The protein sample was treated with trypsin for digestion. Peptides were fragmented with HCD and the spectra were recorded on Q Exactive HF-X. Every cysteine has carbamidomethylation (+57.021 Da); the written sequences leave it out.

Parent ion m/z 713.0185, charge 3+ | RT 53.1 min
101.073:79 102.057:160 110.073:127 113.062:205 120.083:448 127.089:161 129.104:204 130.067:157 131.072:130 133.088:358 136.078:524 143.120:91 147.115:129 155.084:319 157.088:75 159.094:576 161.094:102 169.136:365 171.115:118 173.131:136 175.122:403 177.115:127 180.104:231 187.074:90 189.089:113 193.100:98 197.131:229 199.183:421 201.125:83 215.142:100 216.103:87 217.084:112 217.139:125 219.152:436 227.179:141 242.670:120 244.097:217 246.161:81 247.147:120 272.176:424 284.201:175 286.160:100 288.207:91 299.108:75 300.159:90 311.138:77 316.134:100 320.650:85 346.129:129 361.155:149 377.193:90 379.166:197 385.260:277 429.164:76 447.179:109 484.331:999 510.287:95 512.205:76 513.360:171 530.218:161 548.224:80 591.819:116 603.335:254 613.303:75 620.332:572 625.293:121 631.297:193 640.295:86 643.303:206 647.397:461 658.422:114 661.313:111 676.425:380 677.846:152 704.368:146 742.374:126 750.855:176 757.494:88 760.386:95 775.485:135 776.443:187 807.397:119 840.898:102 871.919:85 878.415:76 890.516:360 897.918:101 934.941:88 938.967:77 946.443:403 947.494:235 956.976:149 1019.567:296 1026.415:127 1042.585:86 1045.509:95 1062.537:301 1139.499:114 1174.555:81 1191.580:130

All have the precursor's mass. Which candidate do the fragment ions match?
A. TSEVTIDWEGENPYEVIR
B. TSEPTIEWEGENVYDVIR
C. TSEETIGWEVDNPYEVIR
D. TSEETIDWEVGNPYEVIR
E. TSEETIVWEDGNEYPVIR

It's E: TSEETIVWEDGNEYPVIR.

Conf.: 99%
Assignments: E immonium 102.06; Y immonium 136.08; W immonium 159.09; a2 161.09; y1 175.12; b2 189.09; y4++ 242.67; y2 288.21; int SEE 346.13; b4-H2O 429.16; b4 447.18; y4 484.33; b5-H2O 530.22; b5 548.22; b6-H2O 643.30; y5 647.40; b6 661.31; b7-H2O 742.37; b7 760.39; y6 776.44; y9-NH3 1045.51; y9 1062.54; y10-NH3 1174.56; y10 1191.58